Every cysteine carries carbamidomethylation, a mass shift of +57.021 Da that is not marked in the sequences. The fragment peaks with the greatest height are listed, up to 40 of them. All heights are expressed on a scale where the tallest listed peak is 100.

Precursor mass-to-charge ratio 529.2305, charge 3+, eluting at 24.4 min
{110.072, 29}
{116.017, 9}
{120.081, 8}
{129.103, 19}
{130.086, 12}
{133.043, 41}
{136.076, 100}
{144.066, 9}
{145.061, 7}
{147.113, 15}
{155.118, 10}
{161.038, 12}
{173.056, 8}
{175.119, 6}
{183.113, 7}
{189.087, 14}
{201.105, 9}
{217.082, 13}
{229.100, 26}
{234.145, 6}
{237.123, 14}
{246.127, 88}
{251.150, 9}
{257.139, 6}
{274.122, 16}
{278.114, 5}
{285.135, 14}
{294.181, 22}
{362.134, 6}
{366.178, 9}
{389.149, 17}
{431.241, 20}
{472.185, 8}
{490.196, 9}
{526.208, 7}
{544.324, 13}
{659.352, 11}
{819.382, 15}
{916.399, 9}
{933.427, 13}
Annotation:
147.11: y1
294.18: y2
431.24: y3
544.32: y4
659.35: y5
819.38: y6
933.43: y7
274.12: b2
389.15: b3
490.20: b4
129.10: y1-H2O
130.09: y1-NH3
916.40: y7-NH3
472.19: b4-H2O
133.04: a1
246.13: a2
189.09: internal DT-CO
217.08: internal DT
251.15: internal LH
257.14: internal HF-CO
278.11: internal YN
285.14: internal HF
366.18: internal DLH
526.21: internal CDLH
110.07: imm H
120.08: imm F
136.08: imm Y
Peptide call: CLDTYNCDLHFK
Reliability: 99%
Mods: only the fixed ones
Formula: C68H100N18O22S2
Precursor error: -0.3 ppm
Intensity explained: 81%
Organism: Homo sapiens

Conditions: Source organism: Homo sapiens. Recorded for this sample: material: lung tissue; clinical group: lung squamous cell carcinoma tumor; method: label-free LC-MS/MS, Q Exactive, basic reversed-phase fractionation; fraction: bRPLC fraction 01. The method of fragmentation was HCD.